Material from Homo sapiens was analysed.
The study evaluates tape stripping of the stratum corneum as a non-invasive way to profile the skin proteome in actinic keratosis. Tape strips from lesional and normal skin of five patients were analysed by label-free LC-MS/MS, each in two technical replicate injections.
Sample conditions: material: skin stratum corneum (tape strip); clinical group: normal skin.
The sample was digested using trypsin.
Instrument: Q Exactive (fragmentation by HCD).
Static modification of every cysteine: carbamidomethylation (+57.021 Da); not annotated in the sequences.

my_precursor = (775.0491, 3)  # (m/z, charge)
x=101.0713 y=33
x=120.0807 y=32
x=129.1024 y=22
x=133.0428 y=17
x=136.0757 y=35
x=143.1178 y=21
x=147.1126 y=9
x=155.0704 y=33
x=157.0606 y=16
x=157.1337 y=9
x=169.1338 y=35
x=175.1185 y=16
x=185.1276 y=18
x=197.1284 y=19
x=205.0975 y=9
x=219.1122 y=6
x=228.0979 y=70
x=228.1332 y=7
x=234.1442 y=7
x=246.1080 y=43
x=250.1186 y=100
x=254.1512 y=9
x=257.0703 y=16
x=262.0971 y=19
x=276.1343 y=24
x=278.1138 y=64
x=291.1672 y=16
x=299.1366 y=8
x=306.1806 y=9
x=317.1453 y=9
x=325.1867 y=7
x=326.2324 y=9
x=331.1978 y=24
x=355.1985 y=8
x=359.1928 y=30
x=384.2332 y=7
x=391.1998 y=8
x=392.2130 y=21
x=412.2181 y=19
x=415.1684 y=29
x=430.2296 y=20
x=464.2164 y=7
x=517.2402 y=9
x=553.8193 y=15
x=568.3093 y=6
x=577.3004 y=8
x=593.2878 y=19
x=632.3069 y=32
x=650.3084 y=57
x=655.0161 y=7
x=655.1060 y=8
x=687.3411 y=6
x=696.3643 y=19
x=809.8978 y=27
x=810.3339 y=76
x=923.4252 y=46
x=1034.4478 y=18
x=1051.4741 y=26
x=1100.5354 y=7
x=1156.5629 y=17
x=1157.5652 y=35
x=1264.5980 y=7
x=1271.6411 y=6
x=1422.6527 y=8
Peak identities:
y1+ 147.1126
y2+ 234.1442
y3+ 291.1672
y4+ 392.2130
y7+ 593.2878
y8+ 650.3084
y9+ 810.3339
y10+ 923.4252
y11+ 1051.4741
y14+ 1264.5980
y16+ 1422.6527
y18++ 809.8978
b3+ 246.1080
b4+ 359.1928
b5+ 430.2296
b6+ 577.3004
y1-H2O+ 129.1024
y8-H2O+ 632.3069
y8-NH3++ 317.1453
y11-NH3+ 1034.4478
y11-H2O++ 517.2402
b2-H2O+ 157.0606
b3-H2O+ 228.0979
b5-H2O+ 412.2181
b7-H2O+ 687.3411
b13-NH3+ 1156.5629
a4+ 331.1978
int. AI-CO 157.1337
int. PV-CO 169.1338
int. AI 185.1276
int. PV 197.1284
int. AF 219.1122
int. VQ 228.1332
int. PVG 254.1512
int. FQ 276.1343
int. QPV 325.1867
int. PVGT 355.1985
imm. Q 101.0713
imm. F 120.0807
imm. C(cam) 133.0428
Putative peptide: SSAIAFQPVGTGGVQLCGGGSTGSK
Confidence: confident
Mods: only the fixed ones
Calculated mass: 2322.1274 Da
Precursor error: -0.8 ppm
Bond coverage: 16 of 24
Organism: Homo sapiens
Precursor neutral mass: 2322.125 Da
Residues the ladder does not order: S1-A3, P8-V9, G10-T11, G12-V14, G19-S21